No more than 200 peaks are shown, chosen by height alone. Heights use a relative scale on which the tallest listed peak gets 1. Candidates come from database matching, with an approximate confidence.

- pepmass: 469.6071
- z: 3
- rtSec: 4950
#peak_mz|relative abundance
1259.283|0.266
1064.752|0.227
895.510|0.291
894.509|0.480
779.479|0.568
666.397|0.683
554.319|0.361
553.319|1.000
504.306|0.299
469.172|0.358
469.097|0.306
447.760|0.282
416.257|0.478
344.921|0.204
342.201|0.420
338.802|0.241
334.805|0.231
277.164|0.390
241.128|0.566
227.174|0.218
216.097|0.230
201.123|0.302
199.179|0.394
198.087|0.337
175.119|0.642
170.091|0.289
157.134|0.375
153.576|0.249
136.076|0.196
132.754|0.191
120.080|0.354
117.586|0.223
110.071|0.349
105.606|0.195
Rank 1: GGTALLDLLHQIR
How sure: 0.99
Mods: none
Chemical formula: C62H107N19O18
Theoretical neutral mass: 1405.8041 Da
Mass error: -3.3 ppm
Intensity explained: 61%
Bond coverage: 8 of 12
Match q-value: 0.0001
Protein's organism: Nitrospira moscoviensis
Residues the ladder does not order: G1-T3, A4-L5, Q11-I12
Peak annotations:
553.319 y4
666.397 y5
175.119 y1
779.479 y6
894.509 y7
416.257 y3
342.201 LLD internal
199.179 LL-28 internal
277.164 y4(2+)
554.319 y4+i
110.071 imm H
198.087 b3-18
504.306 y8(2+)
895.510 y7+i
447.760 y7(2+)
216.097 b3
227.174 LL internal

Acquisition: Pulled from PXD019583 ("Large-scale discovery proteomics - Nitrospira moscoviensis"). organism=Nitrospira moscoviensis. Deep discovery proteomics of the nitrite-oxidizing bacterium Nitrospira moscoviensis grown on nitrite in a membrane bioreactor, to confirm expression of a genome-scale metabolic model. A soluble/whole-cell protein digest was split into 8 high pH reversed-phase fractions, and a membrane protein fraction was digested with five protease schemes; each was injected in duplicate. The sample: run type: fraction series; strain: M-1; genome: NZ_CP011801.1; material: cells; medium: NOB mineral salts medium with nitrite; setting: membrane bioreactor, steady state; extract: soluble protein fraction, high pH reversed-phase fractionated; fraction: high pH fraction 7. The protease here was trypsin. Mass spectrometer used: Q Exactive.